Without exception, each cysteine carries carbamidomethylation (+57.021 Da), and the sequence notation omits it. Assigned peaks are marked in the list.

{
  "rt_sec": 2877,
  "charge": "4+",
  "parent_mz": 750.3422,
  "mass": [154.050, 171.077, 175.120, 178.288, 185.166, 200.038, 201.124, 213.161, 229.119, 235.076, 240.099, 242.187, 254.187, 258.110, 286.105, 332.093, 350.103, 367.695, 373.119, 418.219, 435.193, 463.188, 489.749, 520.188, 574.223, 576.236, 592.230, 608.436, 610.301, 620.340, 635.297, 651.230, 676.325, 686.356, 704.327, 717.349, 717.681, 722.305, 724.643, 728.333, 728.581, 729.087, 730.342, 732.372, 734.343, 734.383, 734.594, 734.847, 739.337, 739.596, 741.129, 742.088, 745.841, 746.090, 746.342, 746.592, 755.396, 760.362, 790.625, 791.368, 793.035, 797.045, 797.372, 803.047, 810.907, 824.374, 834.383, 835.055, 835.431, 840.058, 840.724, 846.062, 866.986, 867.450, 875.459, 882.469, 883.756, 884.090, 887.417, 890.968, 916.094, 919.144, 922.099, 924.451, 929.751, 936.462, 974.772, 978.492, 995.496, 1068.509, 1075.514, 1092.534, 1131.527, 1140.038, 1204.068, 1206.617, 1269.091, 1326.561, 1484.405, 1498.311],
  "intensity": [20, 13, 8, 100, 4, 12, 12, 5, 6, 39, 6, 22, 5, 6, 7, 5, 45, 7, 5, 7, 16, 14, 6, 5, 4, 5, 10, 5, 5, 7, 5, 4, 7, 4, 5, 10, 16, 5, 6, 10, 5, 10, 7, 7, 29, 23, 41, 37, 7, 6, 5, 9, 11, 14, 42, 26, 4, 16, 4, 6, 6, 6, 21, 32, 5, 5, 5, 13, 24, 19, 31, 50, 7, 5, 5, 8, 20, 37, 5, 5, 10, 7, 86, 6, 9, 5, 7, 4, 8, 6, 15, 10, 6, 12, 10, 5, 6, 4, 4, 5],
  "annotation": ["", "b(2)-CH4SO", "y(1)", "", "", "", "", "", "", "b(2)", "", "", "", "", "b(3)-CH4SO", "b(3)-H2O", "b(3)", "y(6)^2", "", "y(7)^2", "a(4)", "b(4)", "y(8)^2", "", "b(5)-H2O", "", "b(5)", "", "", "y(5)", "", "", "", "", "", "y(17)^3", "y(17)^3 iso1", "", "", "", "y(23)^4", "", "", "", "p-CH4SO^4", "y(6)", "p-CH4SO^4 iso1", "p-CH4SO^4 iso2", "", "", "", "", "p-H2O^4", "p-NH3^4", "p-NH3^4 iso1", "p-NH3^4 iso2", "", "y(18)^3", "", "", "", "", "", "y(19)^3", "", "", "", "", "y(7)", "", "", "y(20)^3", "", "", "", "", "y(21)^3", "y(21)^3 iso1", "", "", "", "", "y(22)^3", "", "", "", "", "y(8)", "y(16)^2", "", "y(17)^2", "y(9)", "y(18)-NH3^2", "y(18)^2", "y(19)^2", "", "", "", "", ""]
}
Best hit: SM(ox)DLEQECEQLREELNE(me)TNSETKR
Match confidence: 90%
Modified residues: oxidation on M2 and methylation on E17; Theoretical neutral mass: 2997.3292 Da; Bond coverage: 14 of 23; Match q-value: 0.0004; Taxon: Escherichia coli; Observed mass: 2997.340 Da; Residues whose order the peaks leave open: E9-L15, S20-K23

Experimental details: In terms of species, the sample is from Escherichia coli. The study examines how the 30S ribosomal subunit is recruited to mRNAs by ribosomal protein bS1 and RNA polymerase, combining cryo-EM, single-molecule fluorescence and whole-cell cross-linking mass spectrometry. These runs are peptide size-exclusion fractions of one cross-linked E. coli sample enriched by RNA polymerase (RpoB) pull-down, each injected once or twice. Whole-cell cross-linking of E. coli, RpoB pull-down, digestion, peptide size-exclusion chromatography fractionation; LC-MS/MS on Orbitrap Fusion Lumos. Conditions of this sample: fraction: peptide SEC fraction 7. The sample was digested using trypsin. Spectra were recorded on Orbitrap Fusion Lumos using HCD fragmentation.